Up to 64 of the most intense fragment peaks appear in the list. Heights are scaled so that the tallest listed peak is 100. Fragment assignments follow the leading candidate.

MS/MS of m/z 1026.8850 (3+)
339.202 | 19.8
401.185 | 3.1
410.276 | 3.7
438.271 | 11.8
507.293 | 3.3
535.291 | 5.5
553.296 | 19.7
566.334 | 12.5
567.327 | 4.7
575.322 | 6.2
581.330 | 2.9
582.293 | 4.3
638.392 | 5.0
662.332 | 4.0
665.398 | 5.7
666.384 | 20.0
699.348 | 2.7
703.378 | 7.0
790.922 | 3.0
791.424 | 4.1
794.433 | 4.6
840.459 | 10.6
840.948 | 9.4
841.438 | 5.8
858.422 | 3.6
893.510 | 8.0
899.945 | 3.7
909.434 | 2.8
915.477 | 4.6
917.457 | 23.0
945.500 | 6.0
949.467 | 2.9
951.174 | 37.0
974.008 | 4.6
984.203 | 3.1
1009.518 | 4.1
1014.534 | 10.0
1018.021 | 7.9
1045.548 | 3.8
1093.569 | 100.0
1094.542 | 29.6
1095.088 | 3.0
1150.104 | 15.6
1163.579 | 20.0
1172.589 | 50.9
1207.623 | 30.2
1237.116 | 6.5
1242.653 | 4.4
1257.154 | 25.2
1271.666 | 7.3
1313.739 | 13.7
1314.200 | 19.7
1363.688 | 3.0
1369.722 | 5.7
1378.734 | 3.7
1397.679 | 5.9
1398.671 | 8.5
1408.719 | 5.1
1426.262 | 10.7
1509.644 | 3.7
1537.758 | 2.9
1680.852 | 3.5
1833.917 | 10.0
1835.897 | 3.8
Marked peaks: 339.202 PQL internal, 401.185 y8-NH3^2+, 438.271 VPQL internal, 553.296 PQLVD internal, 566.334 b6, 665.398 b7, 666.384 PQLVDI internal, 703.378 y7, 893.510 b9, 917.457 y9, 945.500 b19-NH3^2+, 951.174 y28^3+, 974.008 y19^2+, 1009.518 y20^2+, 1093.569 y22^2+, 1150.104 y23^2+, 1172.589 y12, 1207.623 y24^2+, 1257.154 y25^2+, 1271.666 y13, 1408.719 y14, 1426.262 y28^2+, 1537.758 y15, 1833.917 y18
Peptide: GAVPQLVDIPAALPAQEHVPSAVDASGALER (very likely)
Error: +6.0 ppm
Explained intensity: 63%
Protein match: General secretory system II protein E, N-terminal domain protein (MXAN_2924, Q1D888)
Residues: 1201-1231
Observed mass: 3077.633 Da
Order not shown by the fragments: G1-V3, P4-L6, P10-A11, P14-Q16, P20-A22, V23-D24, A25-R31

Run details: In terms of species, the sample is from Myxococcus xanthus DK 1622. Experimental condition: strain: DK1622 background; material: cells. Protein digestion was performed with trypsin. Instrument used: Orbitrap Exploris 480. Fragmentation used: HCD.